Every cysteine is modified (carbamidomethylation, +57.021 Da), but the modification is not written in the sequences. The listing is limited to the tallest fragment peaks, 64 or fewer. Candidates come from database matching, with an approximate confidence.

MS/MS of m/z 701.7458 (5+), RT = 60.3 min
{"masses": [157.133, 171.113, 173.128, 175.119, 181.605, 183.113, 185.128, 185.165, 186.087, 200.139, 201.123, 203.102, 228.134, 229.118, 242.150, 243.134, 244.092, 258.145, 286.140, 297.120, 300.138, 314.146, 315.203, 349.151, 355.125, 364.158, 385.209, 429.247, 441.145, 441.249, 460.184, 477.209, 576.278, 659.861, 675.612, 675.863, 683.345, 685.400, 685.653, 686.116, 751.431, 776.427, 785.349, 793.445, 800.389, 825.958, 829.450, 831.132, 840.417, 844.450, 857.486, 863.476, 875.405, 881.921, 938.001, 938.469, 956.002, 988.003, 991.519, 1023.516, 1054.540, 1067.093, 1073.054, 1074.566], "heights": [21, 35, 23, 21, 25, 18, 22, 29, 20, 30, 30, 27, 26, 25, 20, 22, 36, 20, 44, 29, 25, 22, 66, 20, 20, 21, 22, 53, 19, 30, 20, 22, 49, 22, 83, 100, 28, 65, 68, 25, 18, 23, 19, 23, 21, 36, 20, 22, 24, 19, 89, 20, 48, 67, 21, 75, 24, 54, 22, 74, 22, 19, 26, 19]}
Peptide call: QGQYVPMAIEDQVAVIYCGVRGHLDKM[Oxidation]DPAK (0.90)
Formula: C152H242N42O47S3
Theoretical neutral mass: 3503.7000 Da
Share of listed intensity explained: 37%
Bonds covered: 12 of 30
From protein: ATP synthase subunit alpha, mitochondrial (blw, P35381)
Residues: 472-502
Organism: Drosophila melanogaster
Stretches of unproven order: Q1-G2, P6-A8, I9-Q12, C18-D28, P29-K31
Ion assignments: b2 at 186.087, y2-H2O at 200.139, y2-NH3 at 201.123, b3-NH3 at 297.120, internal PMA at 300.138, b3 at 314.146, y3 at 315.203, internal GQY at 349.151, b4-NH3 at 460.184, b4 at 477.209, b5 at 576.278, y12-NH3++ at 683.345, y14++ at 800.389, b8 at 875.405, y15++ at 881.921, y16++ at 938.469, y17-CH4SO++ at 956.002, y17++ at 988.003, y18-CH4SO++ at 991.519, y18++ at 1023.516, y19++ at 1073.054

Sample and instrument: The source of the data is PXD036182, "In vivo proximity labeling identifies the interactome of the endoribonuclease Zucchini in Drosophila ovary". This one is from Drosophila melanogaster. Recorded for this sample: material: ovary; genotype: transgenic Zucchini-TurboID; treatment: bait: Zucchini-TurboID; extract: streptavidin-enriched biotinylated peptides. The peptides come from proteins digested with trypsin. These are HCD spectra acquired on Orbitrap Eclipse.